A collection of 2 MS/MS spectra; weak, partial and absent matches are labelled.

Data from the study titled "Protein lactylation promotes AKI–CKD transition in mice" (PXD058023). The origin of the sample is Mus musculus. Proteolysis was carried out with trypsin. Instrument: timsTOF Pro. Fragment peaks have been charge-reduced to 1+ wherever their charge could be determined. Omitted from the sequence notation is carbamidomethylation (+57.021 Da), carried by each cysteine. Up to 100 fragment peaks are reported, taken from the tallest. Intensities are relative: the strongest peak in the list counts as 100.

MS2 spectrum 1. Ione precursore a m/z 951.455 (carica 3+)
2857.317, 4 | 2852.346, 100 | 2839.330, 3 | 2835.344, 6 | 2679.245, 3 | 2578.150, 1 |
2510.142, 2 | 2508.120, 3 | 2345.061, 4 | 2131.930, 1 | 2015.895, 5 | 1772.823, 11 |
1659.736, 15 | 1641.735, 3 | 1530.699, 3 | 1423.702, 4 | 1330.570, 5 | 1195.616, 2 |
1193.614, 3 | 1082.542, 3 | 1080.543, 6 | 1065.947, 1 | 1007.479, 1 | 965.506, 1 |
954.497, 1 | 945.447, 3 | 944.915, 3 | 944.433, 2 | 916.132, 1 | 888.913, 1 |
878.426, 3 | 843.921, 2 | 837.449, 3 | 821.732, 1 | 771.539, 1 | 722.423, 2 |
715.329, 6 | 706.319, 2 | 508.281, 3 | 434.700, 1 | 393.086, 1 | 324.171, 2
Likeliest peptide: VHSPSGALEECYVTEIDQDK[+86.0368]YAVR 0.90
Mods: hydroxyisobutyrylation on K20
Molecular formula: C123H190N32O44S
Calculated mass: 2851.3334 Da
Intensity explained: 84%
Fragment ions: y4 at 508.281, y5 at 722.423, y6 at 837.449, y7 at 965.506, y8 at 1080.543, y9 at 1193.614, y11 at 1423.702, b3 at 324.171, b9 at 878.426, b10 at 1007.479, b12 at 1330.570, b13^2 at 715.329, b14 at 1530.699, b15 at 1659.736, b16 at 1772.823, b17^2 at 944.433, b18 at 2015.895, b19^2 at 1065.947, b20 at 2345.061, b21 at 2508.120, b13-H2O^2 at 706.319, b15-H2O at 1641.735, precursor-H2O^3 at 945.447, precursor at 2852.346

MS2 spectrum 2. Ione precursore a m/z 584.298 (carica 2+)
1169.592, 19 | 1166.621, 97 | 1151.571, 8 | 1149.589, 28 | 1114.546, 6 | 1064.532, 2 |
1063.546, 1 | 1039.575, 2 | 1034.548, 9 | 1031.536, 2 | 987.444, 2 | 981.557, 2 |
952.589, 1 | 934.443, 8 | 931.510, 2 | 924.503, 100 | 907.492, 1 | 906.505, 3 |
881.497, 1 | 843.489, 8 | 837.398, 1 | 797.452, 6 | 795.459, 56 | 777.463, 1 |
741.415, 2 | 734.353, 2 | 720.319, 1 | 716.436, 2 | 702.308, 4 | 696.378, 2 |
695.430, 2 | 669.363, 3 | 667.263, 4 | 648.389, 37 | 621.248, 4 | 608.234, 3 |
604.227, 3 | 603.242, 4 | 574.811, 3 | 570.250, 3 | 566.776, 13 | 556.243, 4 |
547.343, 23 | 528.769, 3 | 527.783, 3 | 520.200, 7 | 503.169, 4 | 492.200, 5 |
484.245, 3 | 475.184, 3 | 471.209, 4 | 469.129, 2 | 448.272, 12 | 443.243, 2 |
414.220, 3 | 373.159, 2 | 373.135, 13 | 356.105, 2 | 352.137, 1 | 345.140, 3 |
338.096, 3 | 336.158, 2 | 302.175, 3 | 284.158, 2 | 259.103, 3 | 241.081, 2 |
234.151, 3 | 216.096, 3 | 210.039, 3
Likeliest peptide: DQEFTVK[+86.0368]SK 0.80; DQEFTVKSK[+86.0368] 0.10
Fragment ions under the best match: y3 at 448.272, y4 at 547.343, y5 at 648.389, y6 at 795.459, y7 at 924.503, b3 at 373.135, b4 at 520.200, b5 at 621.248, b6 at 720.319, b7 at 934.443, y7-H2O at 906.505, y8-H2O at 1034.548, b3-NH3 at 356.105, b4-NH3 at 503.169, b5-H2O at 603.242, b5-NH3 at 604.227, b6-H2O at 702.308, a2 at 216.096, a3 at 345.140